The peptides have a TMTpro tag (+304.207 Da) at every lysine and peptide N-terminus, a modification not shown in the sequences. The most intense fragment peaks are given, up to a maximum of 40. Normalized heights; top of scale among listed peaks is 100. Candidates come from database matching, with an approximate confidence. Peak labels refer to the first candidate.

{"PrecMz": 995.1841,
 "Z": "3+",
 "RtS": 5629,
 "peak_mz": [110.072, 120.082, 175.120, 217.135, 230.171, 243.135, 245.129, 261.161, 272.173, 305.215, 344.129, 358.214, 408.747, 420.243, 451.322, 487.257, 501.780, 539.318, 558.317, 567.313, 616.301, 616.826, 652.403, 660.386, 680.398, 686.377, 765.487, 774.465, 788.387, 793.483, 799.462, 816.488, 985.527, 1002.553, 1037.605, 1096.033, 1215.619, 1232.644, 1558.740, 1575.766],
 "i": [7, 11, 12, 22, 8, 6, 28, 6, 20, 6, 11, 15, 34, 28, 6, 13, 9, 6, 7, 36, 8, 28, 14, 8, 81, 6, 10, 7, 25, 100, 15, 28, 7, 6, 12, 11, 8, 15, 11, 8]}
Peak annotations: b4 = 793.483, b3 = 680.398, b2 = 567.313, y6(2+) = 408.747, internal-PF = 245.129, b1 = 420.243, y6 = 816.488, y10(2+) = 616.826, y13(2+) = 788.387, internal-PF-CO = 217.135, y2 = 272.173, y6-NH3 = 799.462, internal-LPF = 358.214, y10 = 1232.644, a3 = 652.403, internal-PFLE = 487.257, y1 = 175.120, b6 = 1037.605, y18(2+) = 1096.033, immonium F = 120.082, internal-PMD = 344.129, y13-NH3 = 1558.740, a4 = 765.487, y8(2+) = 501.780, y10-NH3 = 1215.619, y13 = 1575.766, internal-PFLEE = 616.301, y8-NH3 = 985.527, y4-NH3 = 558.317, internal-LE = 243.135, a2 = 539.318, internal-FL = 261.161, y5-NH3 = 686.377, y8 = 1002.553, whole tag = 305.215
Leading candidate: DFLLPFLEEPMDTEADLQFRPR
P(correct): 99%
Molecular formula: C130[13C]7H208N30[15N]2O40S
Calculated mass: 2982.5122 Da
Error: +6.1 ppm
Matched intensity: 95%
Backbone bonds with an ion: 11 of 21
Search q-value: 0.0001
Protein: 26S proteasome non-ATPase regulatory subunit 3 (Psmd3, P14685)
Position in protein: 125-146
Organism: Mus musculus
Residues whose order the peaks leave open: P5-F6, L7-E9, P10-D12, T13-E14, A15-D16, L17-R20

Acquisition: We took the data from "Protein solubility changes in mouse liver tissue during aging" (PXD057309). Source species: Mus musculus. Recorded for this sample: run type: fraction series; material: liver; fraction: 48. The enzyme used for digestion was trypsin. Peptides were fragmented with HCD and the spectra were recorded on Orbitrap Exploris 480.